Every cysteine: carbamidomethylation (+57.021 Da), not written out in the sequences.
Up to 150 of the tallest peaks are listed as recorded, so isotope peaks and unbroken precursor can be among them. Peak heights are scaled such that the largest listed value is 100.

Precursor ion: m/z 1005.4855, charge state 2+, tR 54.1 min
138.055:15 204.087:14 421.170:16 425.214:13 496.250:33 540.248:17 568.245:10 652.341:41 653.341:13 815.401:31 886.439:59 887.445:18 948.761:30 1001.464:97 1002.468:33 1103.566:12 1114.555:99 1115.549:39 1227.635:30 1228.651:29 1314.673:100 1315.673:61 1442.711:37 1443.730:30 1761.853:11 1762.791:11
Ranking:
* FTN[+0.9840]GFQSLIDAYGVASYR (95%)
Modified residues: deamidation on N3
Theoretical neutral mass: 2008.9531 Da
Error: +1.7 ppm
Matched intensity: 80%
Cleavages seen: 12 of 17
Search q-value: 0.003
Species: Nezara viridula
Observed mass: 2008.956 Da
Residues whose order the peaks leave open: F1-T2, N3-G4, G13-V14, S16-R18
Peak annotations: 1314.673 y12+; 1114.555 y10+; 1001.464 y9+; 1315.673 y12+ isotope; 886.439 y8+; 652.341 y6+; 1442.711 y13+; 1002.468 y9+ isotope; 496.250 y4+; 815.401 y7+; 1227.635 y11+; 887.445 y8+ isotope; 540.248 a5+; 421.170 b4+; 653.341 y6+ isotope; 425.214 y3+; 1761.853 y16+; 568.245 b5+

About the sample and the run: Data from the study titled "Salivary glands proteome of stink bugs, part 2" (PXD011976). Organism: Nezara viridula. Digestion enzyme: trypsin. Mass spectrometer: Q Exactive Plus.